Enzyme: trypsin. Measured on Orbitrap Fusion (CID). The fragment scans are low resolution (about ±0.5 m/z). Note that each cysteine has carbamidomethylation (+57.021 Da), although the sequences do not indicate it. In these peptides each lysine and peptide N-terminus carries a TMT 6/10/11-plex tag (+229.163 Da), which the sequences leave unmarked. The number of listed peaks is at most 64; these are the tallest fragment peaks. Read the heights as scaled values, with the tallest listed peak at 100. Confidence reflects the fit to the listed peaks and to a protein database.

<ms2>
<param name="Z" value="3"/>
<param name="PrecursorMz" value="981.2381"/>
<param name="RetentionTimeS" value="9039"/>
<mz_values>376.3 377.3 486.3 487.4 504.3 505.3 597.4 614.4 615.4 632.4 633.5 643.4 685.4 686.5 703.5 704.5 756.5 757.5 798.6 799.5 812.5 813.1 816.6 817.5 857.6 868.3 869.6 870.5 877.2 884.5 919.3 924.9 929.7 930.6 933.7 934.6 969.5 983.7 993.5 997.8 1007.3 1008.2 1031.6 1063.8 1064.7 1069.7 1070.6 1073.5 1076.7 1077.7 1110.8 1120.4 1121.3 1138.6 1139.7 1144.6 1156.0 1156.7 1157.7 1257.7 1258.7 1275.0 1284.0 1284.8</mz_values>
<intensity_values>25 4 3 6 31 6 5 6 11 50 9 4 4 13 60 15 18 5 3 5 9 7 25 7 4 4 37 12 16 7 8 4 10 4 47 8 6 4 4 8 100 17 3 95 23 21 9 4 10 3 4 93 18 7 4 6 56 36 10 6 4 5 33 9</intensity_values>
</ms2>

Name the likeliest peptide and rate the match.
ADLNIILSSPEQLELFLLAQQK, 0.99

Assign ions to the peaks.
376.3 [y1], 377.3 [y1 isotope], 487.4 [y2-17], 504.3 [y2], 505.3 [y2 isotope], 614.4 [y3-18], 615.4 [y3-17 or a4], 632.4 [y3], 633.5 [y3 isotope], 643.4 [b4], 685.4 [y4-18], 686.5 [y4-17], 703.5 [y4], 704.5 [y4 isotope], 756.5 [b5], 757.5 [b5 isotope], 798.6 [y5-18], 799.5 [y5-17], 812.5 [b13^2], 816.6 [y5], 817.5 [y5 isotope], 869.6 [b6], 870.5 [b6 isotope], 877.2 [b14^2], 884.5 [y13-18^2], 929.7 [y6], 930.6 [y6 isotope], 933.7 [b15^2], 1007.3 [b16^2], 1063.8 [b17^2], 1069.7 [b8], 1070.6 [b8 isotope], 1076.7 [y7], 1077.7 [y7 isotope], 1120.4 [b18^2], 1138.6 [b9-18], 1156.0 [b19^2], 1284.0 [b21^2]

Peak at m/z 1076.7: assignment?
mz=1076.7; ion=y7; description=the last 7 residues (FLLAQQK), charge 1+

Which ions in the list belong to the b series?
b4, b5, b6, b8, b13, b14, b15, b16, b17, b18, b19 and b21.

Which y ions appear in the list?
y1, y2, y3, y4, y5, y6 and y7.

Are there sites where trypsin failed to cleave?
None.